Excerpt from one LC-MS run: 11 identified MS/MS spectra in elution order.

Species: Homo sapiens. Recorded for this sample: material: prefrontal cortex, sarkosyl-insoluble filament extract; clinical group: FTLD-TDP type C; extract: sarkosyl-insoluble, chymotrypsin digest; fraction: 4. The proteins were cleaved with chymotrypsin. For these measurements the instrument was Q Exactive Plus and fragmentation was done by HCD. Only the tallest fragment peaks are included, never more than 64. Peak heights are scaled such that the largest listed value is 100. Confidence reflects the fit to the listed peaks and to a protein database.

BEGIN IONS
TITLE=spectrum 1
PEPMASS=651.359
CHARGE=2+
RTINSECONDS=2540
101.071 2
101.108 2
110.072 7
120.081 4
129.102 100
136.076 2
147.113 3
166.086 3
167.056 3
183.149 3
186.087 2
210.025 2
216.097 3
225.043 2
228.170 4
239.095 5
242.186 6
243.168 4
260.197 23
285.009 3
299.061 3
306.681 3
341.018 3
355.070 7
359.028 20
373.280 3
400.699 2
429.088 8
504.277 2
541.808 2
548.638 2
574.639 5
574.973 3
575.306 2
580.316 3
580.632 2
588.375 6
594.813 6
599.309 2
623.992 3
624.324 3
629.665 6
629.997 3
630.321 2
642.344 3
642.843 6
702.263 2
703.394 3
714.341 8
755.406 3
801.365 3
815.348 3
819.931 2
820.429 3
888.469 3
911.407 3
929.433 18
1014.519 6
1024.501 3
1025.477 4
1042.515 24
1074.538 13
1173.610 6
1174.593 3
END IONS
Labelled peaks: 260.20: y(2)+ +KL, 373.28: y(3)+ +I, 588.38: y(5)+ +SQ, 703.39: y(6)+ +D, 888.47: y(8)+ +NA, 1074.54: y(10)+ +GE, 1173.61: y(11)+ +V, 228.17: b(2)+ +KV, 599.31: b(6)+, 714.34: b(7)+ +D, 801.37: b(8)+ +S, 929.43: b(9)+ +Q, 1042.52: b(10)+ +I, 242.19: y(2)-H2O+, 243.17: y(2)-NH3+, 1024.50: b(10)-H2O+, 1025.48: b(10)-NH3+, 101.11: a(1)+, 1014.52: a(10)+, 642.34: parent-H2O++, 642.84: parent-NH3++, 101.07: imm Q
Rank 1: KVGENADSQIKL
ID confidence: almost certain, 99%
Mods: none | Chemical formula: C55H96N16O20 | Share of listed intensity explained: 38% | Order not fixed by the main ion series: G3-E4, N5-A6, K11-L12

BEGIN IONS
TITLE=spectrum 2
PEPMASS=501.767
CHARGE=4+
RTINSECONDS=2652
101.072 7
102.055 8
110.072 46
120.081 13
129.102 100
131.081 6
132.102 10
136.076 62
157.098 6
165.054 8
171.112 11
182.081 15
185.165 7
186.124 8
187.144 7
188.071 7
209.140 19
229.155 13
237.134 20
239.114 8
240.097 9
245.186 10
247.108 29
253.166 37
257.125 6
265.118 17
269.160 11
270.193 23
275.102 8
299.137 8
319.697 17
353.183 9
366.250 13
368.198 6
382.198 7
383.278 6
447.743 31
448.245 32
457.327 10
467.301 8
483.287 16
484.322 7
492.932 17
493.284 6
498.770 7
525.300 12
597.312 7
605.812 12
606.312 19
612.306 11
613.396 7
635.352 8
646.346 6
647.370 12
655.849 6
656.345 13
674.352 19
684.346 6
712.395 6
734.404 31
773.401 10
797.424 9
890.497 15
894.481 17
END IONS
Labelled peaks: 182.08: y(1)+ +Y, 525.30: y(4)+ +KKS, 319.70: y(5)++ +I, 237.13: b(2)+ +HV, 635.35: b(6)+, 612.31: y(11)-H2O++, 209.14: a(2)+, 110.07: imm H, 136.08: imm Y
Rank 1: HVLGLDKNATSDDIKKSY
ID confidence: highly likely, 90%
Mods: none | Chemical formula: C87H142N24O30 | Share of listed intensity explained: 22% | Order not fixed by the main ion series: H1-V2, L3-D6, K7-D13, K15-S17

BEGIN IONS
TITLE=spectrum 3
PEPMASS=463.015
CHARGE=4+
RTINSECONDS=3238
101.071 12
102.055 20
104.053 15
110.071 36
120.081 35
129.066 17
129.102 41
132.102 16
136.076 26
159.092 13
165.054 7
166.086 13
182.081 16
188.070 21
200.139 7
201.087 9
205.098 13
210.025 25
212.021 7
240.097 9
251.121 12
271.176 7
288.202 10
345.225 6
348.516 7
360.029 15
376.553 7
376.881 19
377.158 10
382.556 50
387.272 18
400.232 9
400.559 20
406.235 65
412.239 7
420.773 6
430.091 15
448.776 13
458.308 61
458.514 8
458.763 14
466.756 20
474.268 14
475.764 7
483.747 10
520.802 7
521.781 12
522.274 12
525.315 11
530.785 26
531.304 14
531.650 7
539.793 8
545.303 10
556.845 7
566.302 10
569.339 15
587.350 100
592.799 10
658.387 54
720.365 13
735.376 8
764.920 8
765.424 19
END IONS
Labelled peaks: 132.10: y(1)+ +L, 288.20: y(2)+ +R, 387.27: y(3)+ +V, 458.31: y(4)+ +A, 587.35: y(5)+ +E, 658.39: y(6)+ +A, 475.76: b(8)++, 539.79: b(9)++ +Q, 271.18: y(2)-NH3+, 569.34: y(5)-H2O+, 240.10: b(2)-H2O+, 377.16: b(3)-H2O+, 466.76: b(8)-H2O++, 530.79: b(9)-H2O++, 102.06: a(1)+, 458.51: parent-H2O++++, 458.76: parent-NH3++++, 101.07: imm Q, 110.07: imm H
Rank 1: EQHTVRAKQIAEAVRL
ID confidence: almost certain, 99%
Mods: none | Chemical formula: C79H137N27O24 | Share of listed intensity explained: 40% | Order not fixed by the main ion series: E1-K8

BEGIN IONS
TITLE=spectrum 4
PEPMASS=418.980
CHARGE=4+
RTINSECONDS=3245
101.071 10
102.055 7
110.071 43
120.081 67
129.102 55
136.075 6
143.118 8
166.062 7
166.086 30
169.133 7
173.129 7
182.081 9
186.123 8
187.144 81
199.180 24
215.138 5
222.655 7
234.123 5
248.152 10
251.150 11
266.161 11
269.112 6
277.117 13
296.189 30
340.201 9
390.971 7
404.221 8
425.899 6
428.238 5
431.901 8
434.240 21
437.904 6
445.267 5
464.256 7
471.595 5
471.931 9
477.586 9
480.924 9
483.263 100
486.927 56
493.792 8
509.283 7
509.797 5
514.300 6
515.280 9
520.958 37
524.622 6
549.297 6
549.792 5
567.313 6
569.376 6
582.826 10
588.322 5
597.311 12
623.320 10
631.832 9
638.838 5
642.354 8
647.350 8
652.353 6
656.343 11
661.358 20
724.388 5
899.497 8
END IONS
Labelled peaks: 166.09: y(1)+ +F, 404.22: y(6)++, 597.31: y(10)++, 661.36: y(11)++ +K, 486.93: y(12)+++ +H, 524.62: y(13)+++ +I, 215.14: b(2)+ +TI, 277.12: y(2)-H2O+, 652.35: y(11)-H2O++, 187.14: a(2)+, 102.06: imm E, 110.07: imm H, 120.08: imm F
Rank 1: TIHKGSIEDRLKEF
ID confidence: highly likely, 90%
Mods: none | Chemical formula: C74H121N21O23 | Share of listed intensity explained: 37% | Order not fixed by the main ion series: G5-E8, D9-E13

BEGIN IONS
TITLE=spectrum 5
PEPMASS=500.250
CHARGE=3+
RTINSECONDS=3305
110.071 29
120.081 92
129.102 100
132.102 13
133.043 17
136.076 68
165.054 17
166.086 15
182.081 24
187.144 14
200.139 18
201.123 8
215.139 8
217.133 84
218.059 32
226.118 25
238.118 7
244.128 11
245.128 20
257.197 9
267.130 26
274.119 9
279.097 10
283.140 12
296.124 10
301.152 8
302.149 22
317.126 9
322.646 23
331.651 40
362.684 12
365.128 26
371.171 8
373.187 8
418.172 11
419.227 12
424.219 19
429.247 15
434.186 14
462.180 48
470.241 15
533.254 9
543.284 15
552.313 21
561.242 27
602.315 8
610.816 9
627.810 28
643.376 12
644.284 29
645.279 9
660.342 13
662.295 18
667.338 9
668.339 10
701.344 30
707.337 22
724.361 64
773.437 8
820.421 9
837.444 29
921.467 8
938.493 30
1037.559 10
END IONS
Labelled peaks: 182.08: y(1)+ +Y, 296.12: y(2)+ +N, 424.22: y(3)+ +K, 552.31: y(4)+ +K, 667.34: y(5)+ +D, 724.36: y(6)+ +G, 362.68: y(6)++, 837.44: y(7)+ +L, 419.23: y(7)++, 938.49: y(8)+ +T, 1037.56: y(9)+ +V, 627.81: y(11)++ +GC[Carbamidomethyl], 701.34: y(12)++ +F, 245.13: b(2)+ +PF, 302.15: b(3)+ +G, 462.18: b(4)+ +C[Carbamidomethyl], 561.24: b(5)+ +V, 662.30: b(6)+ +T, 602.32: b(11)++, 279.10: y(2)-NH3+, 707.34: y(6)-NH3+, 820.42: y(7)-NH3+, 921.47: y(8)-NH3+, 644.28: b(6)-H2O+, 217.13: a(2)+, 434.19: a(4)+, 533.25: a(5)+, 187.14: TL-CO internal, 201.12: VT internal, 215.14: TL internal, 218.06: GC[Carbamidomethyl] internal, 244.13: DK internal, 257.20: KK internal, 301.15: GDK internal, 317.13: GC[Carbamidomethyl]V internal, 365.13: FGC[Carbamidomethyl] internal, 418.17: GC[Carbamidomethyl]VT internal, 429.25: GDKK internal, 120.08: imm F, 133.04: imm C(cam), 136.08: imm Y
Rank 1: PFGC[Carbamidomethyl]VTLGDKKNY
ID confidence: almost certain, 99%
Mods: carbamidomethylation on C4 | Chemical formula: C67H103N17O20S | Share of listed intensity explained: 68% | Order not fixed by the main ion series: none

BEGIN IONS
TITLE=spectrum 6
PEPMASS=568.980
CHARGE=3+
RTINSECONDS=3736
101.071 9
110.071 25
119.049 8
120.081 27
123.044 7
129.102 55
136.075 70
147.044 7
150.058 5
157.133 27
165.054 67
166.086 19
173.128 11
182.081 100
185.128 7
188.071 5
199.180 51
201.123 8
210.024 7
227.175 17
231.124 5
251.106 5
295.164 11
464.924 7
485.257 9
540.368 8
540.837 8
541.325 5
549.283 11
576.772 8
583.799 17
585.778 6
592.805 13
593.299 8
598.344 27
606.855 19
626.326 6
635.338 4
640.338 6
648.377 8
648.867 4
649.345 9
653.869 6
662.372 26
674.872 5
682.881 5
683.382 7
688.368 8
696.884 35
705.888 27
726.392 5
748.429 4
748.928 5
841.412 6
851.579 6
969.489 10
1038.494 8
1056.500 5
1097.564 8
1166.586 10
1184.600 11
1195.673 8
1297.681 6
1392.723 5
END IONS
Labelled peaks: 182.08: y(1)+ +Y, 295.16: y(2)+ +L, 227.18: b(2)+ +LI, 851.58: b(8)+, 540.84: b(10)++ +ND, 1195.67: b(11)+ +D, 598.34: b(11)++, 662.37: b(12)++ +Q, 705.89: b(13)++ +S, 696.88: b(13)-H2O++, 199.18: a(2)+, 173.13: SL-CO internal, 201.12: SL internal, 101.07: imm Q, 136.08: imm Y
Rank 1: LIKGGRIINDDQSLY
ID confidence: almost certain, 99%
Mods: none | Chemical formula: C75H125N21O24 | Share of listed intensity explained: 44% | Order not fixed by the main ion series: K3-I8, N9-D10

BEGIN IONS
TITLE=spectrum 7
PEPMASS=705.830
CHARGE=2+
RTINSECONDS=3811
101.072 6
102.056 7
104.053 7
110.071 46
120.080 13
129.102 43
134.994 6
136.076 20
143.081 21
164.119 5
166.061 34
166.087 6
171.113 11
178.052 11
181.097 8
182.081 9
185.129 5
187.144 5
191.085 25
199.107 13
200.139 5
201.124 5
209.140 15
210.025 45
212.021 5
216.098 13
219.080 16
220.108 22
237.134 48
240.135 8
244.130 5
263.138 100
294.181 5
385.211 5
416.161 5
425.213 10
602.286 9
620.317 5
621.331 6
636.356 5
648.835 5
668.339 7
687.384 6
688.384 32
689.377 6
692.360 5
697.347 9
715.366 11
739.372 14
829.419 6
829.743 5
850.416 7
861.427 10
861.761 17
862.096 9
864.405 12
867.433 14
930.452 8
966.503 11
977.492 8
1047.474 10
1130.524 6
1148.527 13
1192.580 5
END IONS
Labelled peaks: 166.09: y(1)+ +F, 263.14: y(2)+ +P, 621.33: y(5)+ +KET, 864.41: y(7)+ +NE, 977.49: y(8)+ +L, 1192.58: y(10)+ +SQ, 219.08: b(2)+ +SM, 1047.47: b(9)+, 1148.53: b(10)+ +T, 416.16: b(4)-H2O+, 1130.52: b(10)-H2O+, 191.09: a(2)+, 101.07: imm Q, 102.06: imm E, 104.05: imm M, 120.08: imm F
Rank 1: SMSQLNEKETPF
ID confidence: almost certain, 99%
Mods: none | Chemical formula: C60H95N15O22S | Share of listed intensity explained: 28% | Order not fixed by the main ion series: S1-M2, S3-Q4, N6-E7, K8-E9
Looks chimeric with: VHPTLSSKEKEIDDC[Carbamidomethyl]LVQAKDRSY, 4+, precursor 705.35. Ions: 182.08: y(1)+, 237.13: b(2)+, 425.21: y(3)+, 668.34: y(5)+, 739.37: y(6)+, 867.43: y(7)+, 966.50: y(8)+

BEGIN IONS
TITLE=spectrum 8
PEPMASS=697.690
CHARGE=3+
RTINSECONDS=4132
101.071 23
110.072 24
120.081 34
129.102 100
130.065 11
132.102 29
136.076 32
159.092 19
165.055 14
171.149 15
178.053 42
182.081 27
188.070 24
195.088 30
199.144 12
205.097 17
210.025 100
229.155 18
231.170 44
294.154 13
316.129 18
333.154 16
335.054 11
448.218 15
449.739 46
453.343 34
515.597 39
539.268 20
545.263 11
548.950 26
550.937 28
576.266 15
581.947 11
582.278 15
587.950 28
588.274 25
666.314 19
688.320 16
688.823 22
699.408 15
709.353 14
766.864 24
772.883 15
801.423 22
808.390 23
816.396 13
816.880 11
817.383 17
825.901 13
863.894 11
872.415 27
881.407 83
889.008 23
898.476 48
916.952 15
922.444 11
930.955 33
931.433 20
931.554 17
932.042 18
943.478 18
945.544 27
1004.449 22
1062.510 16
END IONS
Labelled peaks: 132.10: y(1)+ +L, 231.17: y(2)+ +V, 195.09: b(2)+ +GH, 294.15: b(3)+ +V, 1004.45: b(10)+, 709.35: b(13)++ +KWV, 766.86: b(14)++ +D, 817.38: b(15)++ +T, 881.41: b(16)++ +Q, 930.96: b(17)++ +V, 808.39: b(15)-H2O++, 872.42: b(16)-H2O++, 922.44: b(17)-NH3++, 101.07: imm Q, 110.07: imm H, 159.09: imm W
Rank 1: GHVEHTSQGAKWVDTQVVL
ID confidence: almost certain, 99%
Mods: none | Chemical formula: C92H143N27O29 | Share of listed intensity explained: 27% | Order not fixed by the main ion series: G1-H2, E4-A10, K11-V13

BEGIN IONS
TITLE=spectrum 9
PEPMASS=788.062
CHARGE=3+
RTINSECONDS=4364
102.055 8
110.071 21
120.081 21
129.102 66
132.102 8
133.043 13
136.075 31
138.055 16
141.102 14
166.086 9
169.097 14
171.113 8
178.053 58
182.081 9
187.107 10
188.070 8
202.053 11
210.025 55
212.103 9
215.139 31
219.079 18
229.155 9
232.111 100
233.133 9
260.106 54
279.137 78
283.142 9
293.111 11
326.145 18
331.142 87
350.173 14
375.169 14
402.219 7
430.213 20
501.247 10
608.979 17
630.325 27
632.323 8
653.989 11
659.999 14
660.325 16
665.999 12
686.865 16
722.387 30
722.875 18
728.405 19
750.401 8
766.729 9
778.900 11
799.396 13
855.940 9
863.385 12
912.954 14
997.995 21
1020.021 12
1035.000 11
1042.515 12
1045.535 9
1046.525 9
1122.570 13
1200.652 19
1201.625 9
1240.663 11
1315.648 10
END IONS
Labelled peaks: 132.10: y(1)+ +L, 279.14: y(2)+ +M[Oxidation], 350.17: y(3)+ +A, 863.39: y(8)+, 260.11: b(2)+ +C[Carbamidomethyl]V, 331.14: b(3)+ +A, 430.21: b(4)+ +V, 501.25: b(5)+ +A, 750.40: b(14)++, 855.94: b(16)++ +PN, 912.95: b(17)++ +N, 1042.52: b(20)++ +STA, 215.14: y(2)-CH4SO+, 799.40: y(8)-CH4SO+, 998.00: b(19)-H2O++, 133.04: a(1)+, 232.11: a(2)+, 402.22: a(4)+, 766.73: parent-CH4SO+++, 326.15: NPN internal, 102.06: imm E
Rank 1: C[Carbamidomethyl]VAVADAKKSLELNPNNSTAM[Oxidation]L
ID confidence: highly likely, 90%
Mods: carbamidomethylation on C1 and oxidation on M21 | Chemical formula: C98H168N28O35S2 | Share of listed intensity explained: 43% | Order not fixed by the main ion series: C1-V2, D6-N14, P15-N16, S18-T19

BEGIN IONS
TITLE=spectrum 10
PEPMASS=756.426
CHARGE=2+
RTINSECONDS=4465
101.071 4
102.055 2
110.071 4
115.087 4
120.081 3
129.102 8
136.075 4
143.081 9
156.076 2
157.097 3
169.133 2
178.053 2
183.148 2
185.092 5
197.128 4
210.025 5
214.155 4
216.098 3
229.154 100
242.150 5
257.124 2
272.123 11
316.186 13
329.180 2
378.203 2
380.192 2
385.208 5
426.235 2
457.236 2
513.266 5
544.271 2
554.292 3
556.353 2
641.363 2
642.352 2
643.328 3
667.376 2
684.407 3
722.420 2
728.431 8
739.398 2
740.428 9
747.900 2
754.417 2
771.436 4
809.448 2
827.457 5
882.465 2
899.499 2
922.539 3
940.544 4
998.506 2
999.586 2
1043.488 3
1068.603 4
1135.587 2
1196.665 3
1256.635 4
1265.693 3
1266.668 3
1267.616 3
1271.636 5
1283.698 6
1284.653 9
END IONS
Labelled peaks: 229.15: y(2)+ +PL, 316.19: y(3)+ +S, 999.59: y(9)+, 143.08: b(2)+ +AA, 272.12: b(3)+ +E, 385.21: b(4)+ +L, 513.27: b(5)+ +Q, 641.36: b(6)+ +K, 740.43: b(7)+ +V, 827.46: b(8)+ +S, 940.54: b(9)+ +L, 1068.60: b(10)+ +Q, 1196.67: b(11)+ +Q, 1283.70: b(12)+ +S, 642.35: b(12)++, 426.24: y(4)-H2O+, 554.29: y(5)-H2O+, 667.38: y(6)-H2O+, 754.42: y(7)-H2O+, 722.42: b(7)-H2O+, 809.45: b(8)-H2O+, 922.54: b(9)-H2O+, 1265.69: b(12)-H2O+, 1266.67: b(12)-NH3+, 115.09: a(2)+, 157.10: SP-CO internal, 185.09: SP internal, 214.16: LQ-CO internal, 216.10: QS internal, 242.15: LQ internal, 257.12: QQ internal, 329.18: SLQ internal, 457.24: SLQQ internal, 101.07: imm Q, 102.06: imm E
Rank 1: AAELQKVSLQQSPL
ID confidence: almost certain, 99%
Mods: none | Chemical formula: C66H114N18O22 | Share of listed intensity explained: 71% | Order not fixed by the main ion series: P13-L14

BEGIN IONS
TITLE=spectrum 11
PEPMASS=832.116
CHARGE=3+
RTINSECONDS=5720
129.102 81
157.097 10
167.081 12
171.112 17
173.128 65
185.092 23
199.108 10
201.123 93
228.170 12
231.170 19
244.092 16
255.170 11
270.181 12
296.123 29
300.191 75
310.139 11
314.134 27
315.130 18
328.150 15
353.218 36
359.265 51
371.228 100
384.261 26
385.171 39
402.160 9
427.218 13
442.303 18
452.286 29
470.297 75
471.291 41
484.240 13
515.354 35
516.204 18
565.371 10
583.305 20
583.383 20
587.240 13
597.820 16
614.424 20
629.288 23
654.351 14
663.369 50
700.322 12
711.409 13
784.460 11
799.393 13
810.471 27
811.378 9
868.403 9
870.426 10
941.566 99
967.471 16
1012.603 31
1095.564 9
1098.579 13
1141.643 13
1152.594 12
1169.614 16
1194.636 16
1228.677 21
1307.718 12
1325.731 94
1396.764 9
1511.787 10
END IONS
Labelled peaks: 231.17: y(2)+ +VL, 359.27: y(3)+ +K, 515.35: y(5)+ +GV, 614.42: y(6)+ +V, 941.57: y(9)+ +PTE, 471.29: y(9)++, 1012.60: y(10)+ +A, 1141.64: y(11)+ +E, 1228.68: y(12)+ +S, 1325.73: y(13)+ +P, 663.37: y(13)++, 1396.76: y(14)+ +A, 1511.79: y(15)+ +D, 201.12: b(2)+ +SL, 300.19: b(3)+ +V, 371.23: b(4)+ +A, 470.30: b(5)+ +V, 583.38: b(6)+ +I, 784.46: b(8)+ +NS, 1098.58: b(11)+ +AQD, 1169.61: b(12)+ +A, 1307.72: y(13)-H2O+, 353.22: b(4)-H2O+, 452.29: b(5)-H2O+, 565.37: b(6)-H2O+, 1152.59: b(12)-NH3+, 173.13: a(2)+, 442.30: a(5)+, 129.10: VG-CO internal, 157.10: VG internal, 167.08: PS-H2O internal, 171.11: VA internal, 185.09: PS internal, 199.11: PT internal, 228.17: VK internal, 244.09: QD internal, 270.18: VAV internal, 296.12: PSE-H2O internal, 310.14: PTE-H2O internal, 314.13: PSE internal, 315.13: AQD internal, 328.15: PTE internal, 384.26: VGVK internal, 385.17: APSE internal, 402.16: SAQD internal, 427.22: PTEV internal, 484.24: PTEVG internal, 583.31: PTEVGV internal
Rank 1: SLVAVINSAQDAPSEAPTEVGVKVL
ID confidence: almost certain, 99%
Mods: none | Chemical formula: C109H184N28O38 | Share of listed intensity explained: 87% | Order not fixed by the main ion series: S1-L2, N7-S8, A9-Q10, P17-E19, G21-V22, V24-L25